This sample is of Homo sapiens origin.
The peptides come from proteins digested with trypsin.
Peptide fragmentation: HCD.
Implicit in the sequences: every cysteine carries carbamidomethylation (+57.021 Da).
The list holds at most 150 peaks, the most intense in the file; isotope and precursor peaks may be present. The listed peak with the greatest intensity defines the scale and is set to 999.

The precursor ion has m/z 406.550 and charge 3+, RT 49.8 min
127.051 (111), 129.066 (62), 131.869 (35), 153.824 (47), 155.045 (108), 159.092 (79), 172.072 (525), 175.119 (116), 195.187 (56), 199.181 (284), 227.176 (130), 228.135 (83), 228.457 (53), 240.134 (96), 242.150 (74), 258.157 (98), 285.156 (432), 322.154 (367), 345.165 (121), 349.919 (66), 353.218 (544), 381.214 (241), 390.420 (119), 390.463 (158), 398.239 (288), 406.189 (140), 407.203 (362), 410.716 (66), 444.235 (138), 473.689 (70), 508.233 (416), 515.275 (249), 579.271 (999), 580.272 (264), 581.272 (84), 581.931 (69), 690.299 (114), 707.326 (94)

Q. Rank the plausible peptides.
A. GNLLLQAWM(ox)R
Confidence in the match: 0.90
Other possibilities: none

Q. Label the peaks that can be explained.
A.
155.05 → b2-NH3
159.09 → W immonium
172.07 → b2
175.12 → y1
199.18 → int. LL-CO
227.18 → int. LL
228.14 → int. NL
242.15 → int. LQ
258.16 → y2-CH4SO
285.16 → b3
322.15 → y2
381.21 → b4-NH3
398.24 → b4
410.72 → y6++
444.24 → y3-CH4SO
508.23 → y3
515.28 → y8-NH3++
579.27 → y4
580.27 → y4 isotope
581.27 → y4 2nd isotope
690.30 → y5-NH3
707.33 → y5

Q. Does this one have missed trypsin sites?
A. No.

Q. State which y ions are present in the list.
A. y1, y2, y3, y4, y5 and y6.

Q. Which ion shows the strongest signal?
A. Peak at m/z 579.271, assigned y4: the last 4 residues (AWMR), charge 1+.